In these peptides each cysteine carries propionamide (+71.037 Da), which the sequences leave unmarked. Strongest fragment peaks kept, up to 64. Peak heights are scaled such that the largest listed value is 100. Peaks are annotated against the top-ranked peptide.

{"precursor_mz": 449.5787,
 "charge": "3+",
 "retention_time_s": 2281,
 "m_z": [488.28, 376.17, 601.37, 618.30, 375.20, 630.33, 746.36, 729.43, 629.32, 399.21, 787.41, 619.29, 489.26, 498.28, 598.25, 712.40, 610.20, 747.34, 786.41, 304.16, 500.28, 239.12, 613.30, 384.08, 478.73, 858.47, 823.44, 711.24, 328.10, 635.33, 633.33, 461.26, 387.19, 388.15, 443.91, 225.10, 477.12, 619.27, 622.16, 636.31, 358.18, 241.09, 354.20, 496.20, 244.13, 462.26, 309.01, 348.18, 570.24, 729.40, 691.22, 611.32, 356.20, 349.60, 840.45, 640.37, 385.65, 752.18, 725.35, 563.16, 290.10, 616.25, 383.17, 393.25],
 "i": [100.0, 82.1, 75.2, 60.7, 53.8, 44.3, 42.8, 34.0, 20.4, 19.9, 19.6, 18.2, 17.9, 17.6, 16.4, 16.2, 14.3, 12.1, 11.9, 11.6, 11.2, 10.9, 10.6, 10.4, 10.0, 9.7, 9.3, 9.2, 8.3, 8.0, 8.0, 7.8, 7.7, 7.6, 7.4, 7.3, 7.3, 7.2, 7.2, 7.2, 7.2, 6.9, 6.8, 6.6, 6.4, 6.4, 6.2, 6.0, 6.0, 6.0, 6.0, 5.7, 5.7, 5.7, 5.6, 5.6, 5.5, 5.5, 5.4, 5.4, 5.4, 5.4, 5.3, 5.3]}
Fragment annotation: 304.16 -> y2; 375.20 -> y3; 488.28 -> y4; 601.37 -> y5; 729.43 -> y6; 840.45 -> y7; 618.30 -> b5; 746.36 -> b6; 358.18 -> y3-NH3; 712.40 -> y6-NH3; 823.44 -> y7-NH3; 239.12 -> b2-H2O; 376.17 -> b3-H2O; 489.26 -> b4-H2O
Shortlist:
  QQHIE[-18.0106]QLLAER (70%)

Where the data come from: Origin (species): Homo sapiens. Experimental condition: material: cerebral cortex; clinical group: Alzheimer disease; extract: sarkosyl-insoluble fraction. Enzyme used for proteolysis: trypsin. Recorded on timsTOF Pro.